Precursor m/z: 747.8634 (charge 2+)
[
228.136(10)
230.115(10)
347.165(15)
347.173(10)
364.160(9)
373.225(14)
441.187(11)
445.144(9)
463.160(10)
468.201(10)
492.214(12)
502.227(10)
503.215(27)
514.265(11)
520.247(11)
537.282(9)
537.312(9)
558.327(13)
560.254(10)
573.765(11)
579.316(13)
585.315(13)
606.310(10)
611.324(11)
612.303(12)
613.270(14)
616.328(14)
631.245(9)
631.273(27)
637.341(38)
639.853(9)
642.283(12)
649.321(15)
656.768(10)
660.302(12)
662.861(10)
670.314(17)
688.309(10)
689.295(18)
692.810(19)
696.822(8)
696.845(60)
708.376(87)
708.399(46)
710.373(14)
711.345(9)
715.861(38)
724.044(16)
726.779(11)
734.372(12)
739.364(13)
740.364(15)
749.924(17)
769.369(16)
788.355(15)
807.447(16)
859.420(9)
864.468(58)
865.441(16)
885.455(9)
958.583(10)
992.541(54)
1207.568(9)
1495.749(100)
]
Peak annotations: 373.23 -> y3 +TPR, 637.34 -> y5 +TY, 708.38 -> y6 +A, 807.45 -> y7 +V, 864.47 -> y8 +G, 992.54 -> y9 +Q, 611.32 -> y11²⁺ +TQ, 503.22 -> b5, 631.27 -> b6 +Q, 613.27 -> b6-H2O, 739.36 -> precursor-NH3²⁺, 228.14 -> internal GVA
Putative peptide: SGETQQGVATYTPR 99%
Mods: none; Molecular formula: C62H99N19O24; Theoretical neutral mass: 1493.7110 Da; Precursor error: +0.8 ppm; Backbone bonds with an ion: 7 of 13; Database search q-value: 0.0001; Precursor neutral mass: 1493.712 Da; Order not fixed by the main ion series: S1-E3, T4-Q5, T10-Y11, T12-R14

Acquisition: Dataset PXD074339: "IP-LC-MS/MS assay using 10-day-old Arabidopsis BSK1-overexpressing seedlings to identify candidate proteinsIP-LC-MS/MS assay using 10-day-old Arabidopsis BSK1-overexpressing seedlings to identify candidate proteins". The sample comes from Arabidopsis thaliana. Recorded for this sample: material: seedlings; time: 10 days; extract: anti-GFP immunoprecipitation. The protease here was trypsin. Setup: timsTOF Pro, CID.